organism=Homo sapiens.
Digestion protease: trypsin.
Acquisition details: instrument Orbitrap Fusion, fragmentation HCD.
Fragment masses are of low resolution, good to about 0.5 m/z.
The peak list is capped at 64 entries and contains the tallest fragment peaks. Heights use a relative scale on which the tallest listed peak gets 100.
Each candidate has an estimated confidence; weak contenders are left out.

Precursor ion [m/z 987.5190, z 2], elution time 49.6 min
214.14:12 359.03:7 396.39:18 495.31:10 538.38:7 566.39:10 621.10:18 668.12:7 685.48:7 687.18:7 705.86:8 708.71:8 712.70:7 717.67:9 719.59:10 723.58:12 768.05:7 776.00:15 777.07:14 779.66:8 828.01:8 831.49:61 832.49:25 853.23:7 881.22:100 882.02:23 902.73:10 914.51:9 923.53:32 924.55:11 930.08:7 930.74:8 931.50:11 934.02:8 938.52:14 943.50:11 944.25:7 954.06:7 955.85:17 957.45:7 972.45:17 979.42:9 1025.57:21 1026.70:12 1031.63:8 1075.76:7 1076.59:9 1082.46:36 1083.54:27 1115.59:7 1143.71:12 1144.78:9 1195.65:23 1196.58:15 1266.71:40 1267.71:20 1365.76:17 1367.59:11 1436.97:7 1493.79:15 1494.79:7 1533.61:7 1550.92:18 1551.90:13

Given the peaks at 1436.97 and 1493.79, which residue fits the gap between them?
Spacing 56.82 -> glycine (G), residue mass 57.02.

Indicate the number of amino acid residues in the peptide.
Residue count: 20.

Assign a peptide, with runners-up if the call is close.
VNPLGGAVALGH[Carbamidomethyl]PLGC[Carbamidomethyl]TGAR
Estimated confidence: 90%

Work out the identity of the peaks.
881.22 y18^2, 831.49 y8, 1266.71 y12, 1082.46 y10, 1083.54 y10 13C, 832.49 y8 13C, 1195.65 y11, 1025.57 y9, 1267.71 y12 13C, 621.10 b13^2, 396.39 a4, 1550.92 y16, 1365.76 y13, 776.00 y16^2, 1493.79 y15, 1196.58 y11 13C, 1551.90 y16 13C, 1143.71 b12, 1026.70 y9 13C, 214.14 b2, 931.50 b11-H2O, 1144.78 b12 13C, 779.66 b9, 705.86 b15^2, 538.38 b6, 1494.79 y15 13C, 1436.97 y14

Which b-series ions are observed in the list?
b2, b6, b9, b12, b13 and b15.

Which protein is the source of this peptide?
3-ketoacyl-CoA thiolase, peroxisomal (ACAA1, P09110), residues 366 to 385.

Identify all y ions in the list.
y8, y9, y10, y11, y12, y13, y14, y15, y16 and y18.

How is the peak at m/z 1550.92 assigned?
Peak at m/z 1550.92, assigned y16: the last 16 residues (GGAVALGHPLGCTGAR), charge 1+.